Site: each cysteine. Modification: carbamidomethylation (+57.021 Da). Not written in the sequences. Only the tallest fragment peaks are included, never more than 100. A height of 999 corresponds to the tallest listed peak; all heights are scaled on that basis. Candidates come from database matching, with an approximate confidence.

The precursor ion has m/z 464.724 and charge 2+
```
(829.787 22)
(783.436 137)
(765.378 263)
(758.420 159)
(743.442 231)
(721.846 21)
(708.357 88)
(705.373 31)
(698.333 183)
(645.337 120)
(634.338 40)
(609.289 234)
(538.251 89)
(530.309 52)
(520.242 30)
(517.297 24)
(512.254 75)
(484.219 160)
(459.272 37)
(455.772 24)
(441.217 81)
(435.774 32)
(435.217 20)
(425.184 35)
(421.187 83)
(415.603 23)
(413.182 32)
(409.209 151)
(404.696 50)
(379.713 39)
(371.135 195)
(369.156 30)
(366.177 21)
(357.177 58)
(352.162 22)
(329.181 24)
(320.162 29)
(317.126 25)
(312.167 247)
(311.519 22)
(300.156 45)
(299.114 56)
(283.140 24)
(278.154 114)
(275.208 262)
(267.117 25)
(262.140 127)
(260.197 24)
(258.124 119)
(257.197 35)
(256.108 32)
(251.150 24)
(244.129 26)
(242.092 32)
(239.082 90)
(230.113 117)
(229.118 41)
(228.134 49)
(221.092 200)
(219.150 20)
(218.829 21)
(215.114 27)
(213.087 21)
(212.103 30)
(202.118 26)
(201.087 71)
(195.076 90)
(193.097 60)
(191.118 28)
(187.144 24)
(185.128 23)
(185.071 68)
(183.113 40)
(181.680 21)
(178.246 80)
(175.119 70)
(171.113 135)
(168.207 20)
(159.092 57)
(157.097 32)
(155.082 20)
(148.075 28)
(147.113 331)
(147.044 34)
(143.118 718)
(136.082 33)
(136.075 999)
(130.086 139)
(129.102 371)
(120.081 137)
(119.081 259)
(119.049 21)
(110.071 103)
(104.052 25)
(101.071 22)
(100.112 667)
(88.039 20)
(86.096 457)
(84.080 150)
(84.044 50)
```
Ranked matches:
* YGVAEFDK | 0.99
Share of listed intensity explained: 36% | Bonds covered: 7 of 7 | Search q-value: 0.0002 | Precursor neutral mass: 927.433 Da | Order taken from the database: none
Peaks accounted for: 84.044 -> Imm-E-H2O | 84.080 -> Imm-K-NH3 | 88.039 -> Imm-D | 120.081 -> Imm-F | 129.102 -> y1-H2O | 130.086 -> y1-NH3 | 136.075 -> Imm-Y | 147.113 -> y1 | 193.097 -> a2 | 221.092 -> b2 | 228.134 -> int. GVA | 244.129 -> y2-H2O | 262.140 -> y2 | 300.156 -> int. VAE | 320.162 -> b3 | 357.177 -> int. GVAE | 409.209 -> y3 | 520.242 -> b5 | 538.251 -> y4 | 609.289 -> y5 | 708.357 -> y6 | 765.378 -> y7

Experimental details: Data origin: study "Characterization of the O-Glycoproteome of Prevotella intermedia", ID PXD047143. Species of origin: Prevotella intermedia ATCC 25611 = DSM 20706. Experimental condition: strain: ATCC 25611. The peptides come from proteins digested with trypsin. Instrument: Orbitrap Fusion Lumos, HCD.